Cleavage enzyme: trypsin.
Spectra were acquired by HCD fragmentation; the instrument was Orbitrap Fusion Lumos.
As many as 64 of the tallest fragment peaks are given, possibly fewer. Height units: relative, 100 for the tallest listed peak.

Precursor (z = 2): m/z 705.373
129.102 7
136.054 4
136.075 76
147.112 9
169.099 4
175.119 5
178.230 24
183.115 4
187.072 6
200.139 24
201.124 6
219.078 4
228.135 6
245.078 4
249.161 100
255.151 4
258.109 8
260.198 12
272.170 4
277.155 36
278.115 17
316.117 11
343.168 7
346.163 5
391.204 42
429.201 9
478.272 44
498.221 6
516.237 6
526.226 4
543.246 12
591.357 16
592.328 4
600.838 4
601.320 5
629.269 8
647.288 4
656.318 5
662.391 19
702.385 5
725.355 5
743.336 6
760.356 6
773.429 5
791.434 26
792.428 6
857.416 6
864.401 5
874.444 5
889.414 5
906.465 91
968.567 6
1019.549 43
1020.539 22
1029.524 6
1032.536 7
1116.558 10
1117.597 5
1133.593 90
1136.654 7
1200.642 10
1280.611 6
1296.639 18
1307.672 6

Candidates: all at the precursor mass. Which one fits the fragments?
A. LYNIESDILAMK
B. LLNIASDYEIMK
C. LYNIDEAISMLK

(C)
b and y ion matches: 7 for A, 2 for B and 11 for C.

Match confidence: very high
Assigned peaks: 129.102 [y1-18], 136.075 [immonium Y], 147.112 [y1], 183.115 [internal IS-18], 200.139 [internal NI-28], 201.124 [internal IS], 228.135 [internal NI], 245.078 [internal DE], 249.161 [a2], 260.198 [y2], 277.155 [b2], 278.115 [internal YN], 316.117 [internal DEA], 391.204 [b3], 429.201 [internal IDEA], 478.272 [y4], 591.357 [y5], 662.391 [y6], 773.429 [y7-18], 791.434 [y7], 906.465 [y8], 1019.549 [y9], 1116.558 [y10-17], 1133.593 [y10]